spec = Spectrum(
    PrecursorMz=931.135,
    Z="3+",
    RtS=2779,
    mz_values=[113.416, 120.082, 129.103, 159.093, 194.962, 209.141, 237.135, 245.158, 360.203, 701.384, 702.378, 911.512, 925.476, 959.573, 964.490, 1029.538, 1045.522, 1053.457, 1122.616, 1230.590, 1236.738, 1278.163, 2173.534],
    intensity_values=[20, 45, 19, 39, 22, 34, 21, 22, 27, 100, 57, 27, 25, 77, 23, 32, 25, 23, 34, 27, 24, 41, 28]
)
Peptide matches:
* AKIEGWGSTVIGQSFADDDIPMIQGR (weak)
Observed mass: 2790.383 Da
Peak assignments: 360.20 is y3 | 701.38 is y6 | 1230.59 is y11 | 1029.54 is b10 | 120.08 is immonium F | 159.09 is immonium W

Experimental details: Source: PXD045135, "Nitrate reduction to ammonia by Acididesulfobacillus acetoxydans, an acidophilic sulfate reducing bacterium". The sample material stems from Acididesulfobacillus acetoxydans. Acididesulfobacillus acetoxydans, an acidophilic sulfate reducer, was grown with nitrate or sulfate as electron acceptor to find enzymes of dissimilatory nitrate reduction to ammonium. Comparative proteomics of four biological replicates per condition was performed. The sample: strain: DSM 29876; material: cells; medium: anoxic basal medium with glycerol and yeast extract; time: mid-exponential phase; treatment: nitrate as electron acceptor (20 mM nitrate). Proteins were digested with trypsin. Instrument used: Orbitrap Exploris 480. Fragmentation used: HCD.